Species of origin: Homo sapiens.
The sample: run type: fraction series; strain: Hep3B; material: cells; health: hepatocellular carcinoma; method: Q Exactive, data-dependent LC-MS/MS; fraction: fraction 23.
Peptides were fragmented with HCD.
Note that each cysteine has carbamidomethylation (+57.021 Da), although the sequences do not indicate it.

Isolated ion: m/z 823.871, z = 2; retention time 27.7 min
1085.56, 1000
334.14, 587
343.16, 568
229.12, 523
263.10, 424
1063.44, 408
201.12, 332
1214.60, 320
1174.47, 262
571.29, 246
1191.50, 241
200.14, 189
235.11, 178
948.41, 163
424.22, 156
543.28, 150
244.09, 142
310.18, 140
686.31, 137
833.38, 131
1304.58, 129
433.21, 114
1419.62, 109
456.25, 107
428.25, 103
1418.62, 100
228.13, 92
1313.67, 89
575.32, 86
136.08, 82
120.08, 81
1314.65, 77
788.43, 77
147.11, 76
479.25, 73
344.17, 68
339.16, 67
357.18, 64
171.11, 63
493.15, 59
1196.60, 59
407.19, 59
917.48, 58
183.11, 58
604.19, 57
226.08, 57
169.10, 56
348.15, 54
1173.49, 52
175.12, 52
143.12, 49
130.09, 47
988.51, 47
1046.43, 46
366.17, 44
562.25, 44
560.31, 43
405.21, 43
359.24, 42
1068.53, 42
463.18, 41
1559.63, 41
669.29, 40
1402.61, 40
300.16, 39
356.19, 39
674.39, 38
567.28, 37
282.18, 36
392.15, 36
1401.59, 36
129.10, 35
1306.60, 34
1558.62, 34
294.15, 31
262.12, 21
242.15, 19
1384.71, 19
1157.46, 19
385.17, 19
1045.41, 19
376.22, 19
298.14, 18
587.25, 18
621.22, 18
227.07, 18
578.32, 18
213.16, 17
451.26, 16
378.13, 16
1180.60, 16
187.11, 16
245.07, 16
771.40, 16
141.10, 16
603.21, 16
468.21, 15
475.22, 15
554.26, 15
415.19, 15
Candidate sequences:
  VENLQDDFDFNYK	99%
Mods: none | Molecular formula: C74H103N17O26 | Theoretical neutral mass: 1645.7260 Da | Cleavages seen: 11 of 12 | Protein match: Signal transducer and activator of transcription 3 (STAT3, P40763) | Location: 165-177 | Taxon: Homo sapiens | Residues the ladder does not order: V1-E2
Fragment annotation:
343.16 b3
229.12 b2
1063.44 y8
201.12 a2
1174.47 y9-NH3
571.29 y4
1191.50 y9
200.14 internal NL-CO
948.41 y7
424.22 y3
244.09 internal EN
310.18 y2
686.31 y5
833.38 y6
1304.58 y10
1419.62 y11 isotope
456.25 b4
428.25 a4
1418.62 y11
228.13 internal NL
136.08 immonium Y
120.08 immonium F
147.11 y1
339.16 internal ENL-H2O
357.18 internal ENL
493.15 internal DDFD
407.19 y3-NH3
226.08 internal EN-H2O
1173.49 y9-H2O
130.09 y1-NH3
669.29 y5-NH3
356.19 internal NLQ
567.28 b5-NH3
1401.59 y11-NH3
129.10 y1-H2O
262.12 internal FN
242.15 internal LQ
587.25 y9-H2O++
378.13 internal DDF
554.26 y4-NH3
Likely also present: DFAVEPAENVSEALR (2+), giving y1 175.12, b2 263.10, b3 334.14, y3 359.24, b4 433.21, b5 562.25, y5 575.32, y7 788.43, y9 988.51, y10 1085.56, y11 1214.60, y12 1313.67, y13 1384.71